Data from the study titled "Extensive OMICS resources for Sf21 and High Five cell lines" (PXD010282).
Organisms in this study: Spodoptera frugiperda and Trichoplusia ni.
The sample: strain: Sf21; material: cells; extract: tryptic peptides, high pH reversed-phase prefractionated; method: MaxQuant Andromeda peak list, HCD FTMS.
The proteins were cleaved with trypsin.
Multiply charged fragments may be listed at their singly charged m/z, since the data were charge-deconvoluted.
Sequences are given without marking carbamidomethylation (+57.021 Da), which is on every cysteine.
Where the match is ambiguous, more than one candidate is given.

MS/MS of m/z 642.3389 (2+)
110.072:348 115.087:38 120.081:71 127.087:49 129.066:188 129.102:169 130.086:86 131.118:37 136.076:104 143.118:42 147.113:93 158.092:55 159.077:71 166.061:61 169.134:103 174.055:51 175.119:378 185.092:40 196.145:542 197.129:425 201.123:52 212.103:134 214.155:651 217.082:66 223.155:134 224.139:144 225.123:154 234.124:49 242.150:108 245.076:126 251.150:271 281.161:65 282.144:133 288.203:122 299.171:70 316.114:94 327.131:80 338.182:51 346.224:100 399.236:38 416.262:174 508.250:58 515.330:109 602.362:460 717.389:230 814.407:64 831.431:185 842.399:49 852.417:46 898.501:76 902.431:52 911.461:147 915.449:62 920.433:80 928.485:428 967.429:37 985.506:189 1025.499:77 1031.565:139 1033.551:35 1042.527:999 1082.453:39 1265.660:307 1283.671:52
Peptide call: QIGGPNDSVQLR
Confidence: 99%
Alternative assignments: none close
Modified residues: none
Theoretical neutral mass: 1282.6630 Da
Precursor mass error: +0.2 ppm
Explained intensity: 55%
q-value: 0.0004
Peaks accounted for: 158.09 y(1)-NH3, 175.12 y(1), 212.10 internal-PN, 214.16 a(2), 224.14 b(2)-H2O, 225.12 b(2)-NH3, 242.15 b(2), 281.16 b(3)-H2O, 282.14 b(3)-NH3, 288.20 y(2), 299.17 b(3), 327.13 internal-PND, 338.18 b(4)-H2O, 399.24 y(3)-NH3, 416.26 y(3), 515.33 y(4), 602.36 y(5), 717.39 y(6), 814.41 y(7)-NH3, 831.43 y(7), 911.46 y(8)-NH3, 928.49 y(8), 985.51 y(9), 1025.50 y(10)-NH3, 1042.53 y(10), 1283.67 prec